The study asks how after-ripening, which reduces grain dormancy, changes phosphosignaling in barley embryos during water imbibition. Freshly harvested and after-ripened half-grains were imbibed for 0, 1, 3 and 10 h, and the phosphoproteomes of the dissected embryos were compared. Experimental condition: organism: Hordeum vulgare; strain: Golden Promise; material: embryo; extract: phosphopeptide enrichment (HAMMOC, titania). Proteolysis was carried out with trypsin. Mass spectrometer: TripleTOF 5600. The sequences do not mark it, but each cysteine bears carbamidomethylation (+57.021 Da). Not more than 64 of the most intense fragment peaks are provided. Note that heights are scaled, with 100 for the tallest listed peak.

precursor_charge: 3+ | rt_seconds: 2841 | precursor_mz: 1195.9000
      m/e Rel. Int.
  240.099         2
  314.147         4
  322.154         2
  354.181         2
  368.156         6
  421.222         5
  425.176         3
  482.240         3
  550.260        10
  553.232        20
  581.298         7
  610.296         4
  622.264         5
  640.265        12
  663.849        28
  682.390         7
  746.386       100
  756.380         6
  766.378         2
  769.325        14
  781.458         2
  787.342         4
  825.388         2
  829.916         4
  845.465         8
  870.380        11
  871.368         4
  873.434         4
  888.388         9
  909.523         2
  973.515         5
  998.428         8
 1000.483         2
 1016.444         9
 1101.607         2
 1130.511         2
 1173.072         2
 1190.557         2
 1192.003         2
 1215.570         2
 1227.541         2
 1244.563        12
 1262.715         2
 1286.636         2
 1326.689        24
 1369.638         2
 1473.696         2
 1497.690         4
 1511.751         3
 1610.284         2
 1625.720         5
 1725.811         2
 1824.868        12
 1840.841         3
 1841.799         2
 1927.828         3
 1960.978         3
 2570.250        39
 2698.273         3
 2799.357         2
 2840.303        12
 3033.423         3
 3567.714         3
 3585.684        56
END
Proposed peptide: [Gln->pyro-Glu]-QQQGQSFTQPQQQQSQSFGQPQQQVPVEVM[Oxidation]R - firm
Mods: cyclisation to pyroglutamate on the N-terminus and oxidation on M30
Chemical formula: C151H233N47O53S
Calculated monoisotopic mass: 3584.6703 Da
Precursor error: +2.2 ppm
Share of listed intensity explained: 87%
Bonds covered: 22 of 30
Observed mass: 3584.678 Da
Identified fragments:
240.099  b2
314.147  int. QQG
322.154  y2
368.156  b3
421.222  y3
425.176  b4
550.260  y4
553.232  b5
610.296  int. PQQQQ
622.264  b6-H2O
640.265  b6
663.849  y11^2
682.390  y6-CH4SO
746.386  y6
756.380  y13^2
769.325  b7-H2O
781.458  y7-CH4SO
787.342  b7
829.916  y14^2
845.465  y7
870.380  b8-H2O
871.368  b8-NH3
873.434  y15^2
888.388  b8
973.515  y8
998.428  b9-H2O
1016.444  b9
1173.072  y20^2
1326.689  y11
1369.638  b12
1473.696  y25^2
1497.690  b13
1511.751  y13
1625.720  b14
1840.841  b16
1927.828  b17
1960.978  y17
2570.250  y22
2698.273  y23
2799.357  y24
2840.303  b25
3033.423  y26
3585.684  p